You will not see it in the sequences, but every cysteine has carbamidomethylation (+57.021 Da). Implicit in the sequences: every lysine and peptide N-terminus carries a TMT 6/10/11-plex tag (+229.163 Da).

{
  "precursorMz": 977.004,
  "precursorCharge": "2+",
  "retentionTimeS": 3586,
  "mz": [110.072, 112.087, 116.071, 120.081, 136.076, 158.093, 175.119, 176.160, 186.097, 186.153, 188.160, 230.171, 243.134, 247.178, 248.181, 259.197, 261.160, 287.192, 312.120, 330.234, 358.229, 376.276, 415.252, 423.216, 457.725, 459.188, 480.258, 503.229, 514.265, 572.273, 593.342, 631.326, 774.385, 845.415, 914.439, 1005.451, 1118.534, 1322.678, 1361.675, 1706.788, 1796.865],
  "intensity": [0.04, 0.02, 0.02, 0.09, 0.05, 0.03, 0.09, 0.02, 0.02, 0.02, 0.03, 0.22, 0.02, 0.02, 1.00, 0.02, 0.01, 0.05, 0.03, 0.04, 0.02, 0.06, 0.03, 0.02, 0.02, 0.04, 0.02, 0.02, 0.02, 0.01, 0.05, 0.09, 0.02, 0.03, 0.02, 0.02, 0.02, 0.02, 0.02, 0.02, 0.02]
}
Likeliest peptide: GAGTDE[+14.0157]ACLIEIFASR, probability 0.90
Modified residues: methylation on E6
Theoretical neutral mass: 1951.9876 Da
Bonds covered: 11 of 15
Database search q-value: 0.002
Source protein: Annexin A11 (Anxa11, P97384)
Protein positions: 285-300
Organism: Mus musculus
Measured neutral mass: 1951.993 Da
Fragment ions: 230.171 intact tag | 631.326 b(5) | 120.081 Imm-F | 175.119 y(1) | 593.342 y(5) | 287.192 b(1) | 330.234 a(2) | 158.093 y(1)-NH3 | 845.415 b(7) | 415.252 b(3) | 358.229 b(2) | 774.385 b(6) | 480.258 y(4) | 1005.451 b(8) | 1322.678 y(11) | 112.087 Imm-R-NH3 | 259.197 a(1) | 1118.534 b(9)

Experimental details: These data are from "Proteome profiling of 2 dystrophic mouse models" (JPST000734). The sample was taken from Mus musculus. The sample: strain: C57BL/6 background; material: tibialis anterior muscle; health: mixed: healthy and Duchenne muscular dystrophy models; time: 16 weeks of age; multiplexed genotypes: wild type, mdx, mdx52 (3 mice each); fraction: IEF fraction 36. The proteins were cleaved with trypsin. The instrument was Q Exactive, and the fragmentation method was HCD.